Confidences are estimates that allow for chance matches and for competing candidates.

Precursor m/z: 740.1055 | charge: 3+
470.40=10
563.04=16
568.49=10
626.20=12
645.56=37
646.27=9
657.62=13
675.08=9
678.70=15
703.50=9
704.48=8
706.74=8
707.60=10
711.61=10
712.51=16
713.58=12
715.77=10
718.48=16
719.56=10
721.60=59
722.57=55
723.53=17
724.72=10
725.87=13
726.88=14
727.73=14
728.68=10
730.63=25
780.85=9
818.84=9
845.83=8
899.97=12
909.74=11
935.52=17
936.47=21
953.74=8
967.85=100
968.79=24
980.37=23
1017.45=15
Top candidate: GKVPM[Oxidation]VVLQDILAVRPPQ[Deamidated]IK, probability 0.45; else another sequence or form, probability 0.55
Labelled peaks:
ion	m/z
y8	909.74
y10^2+	568.49
y11^2+	626.20
y15^2+	845.83
y17^2+	967.85
y17^3+	645.56
y18^2+	1017.45
b7	727.73
b15^2+	818.84
b18^2+	980.37

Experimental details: Organism(s): Homo sapiens. The enzyme used for digestion was trypsin. Fragment tolerance: 0.5 m/z.